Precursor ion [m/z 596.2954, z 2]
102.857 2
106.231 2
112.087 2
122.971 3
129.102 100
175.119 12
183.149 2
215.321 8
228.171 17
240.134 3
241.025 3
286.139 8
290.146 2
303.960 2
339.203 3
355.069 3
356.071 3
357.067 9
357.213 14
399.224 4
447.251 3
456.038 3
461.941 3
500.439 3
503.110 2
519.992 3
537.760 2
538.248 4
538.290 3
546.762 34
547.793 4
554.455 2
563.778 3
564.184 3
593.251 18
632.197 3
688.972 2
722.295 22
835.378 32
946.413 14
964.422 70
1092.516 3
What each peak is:
| m/z | ion |
|---|---|
| 175.12 | y1 |
| 290.15 | y2 |
| 593.25 | y5 |
| 722.30 | y6 |
| 835.38 | y7 |
| 964.42 | y8 |
| 1092.52 | y9 |
| 546.76 | y9++ |
| 228.17 | b2 |
| 357.21 | b3 |
| 946.41 | y8-H2O |
| 537.76 | y9-H2O++ |
| 538.25 | y9-NH3++ |
| 339.20 | b3-H2O |
| 112.09 | imm R-NH3 |
Peptide: VKELESSEDR [0.99]
Mods: none | Monoisotopic mass: 1190.5779 Da | Bond coverage: 7 of 9 | Protein's organism: Mus musculus

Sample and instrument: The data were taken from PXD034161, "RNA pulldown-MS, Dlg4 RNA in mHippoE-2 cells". The sample originates from Mus musculus. The digesting enzyme was trypsin. MS/MS acquired on Q Exactive HF.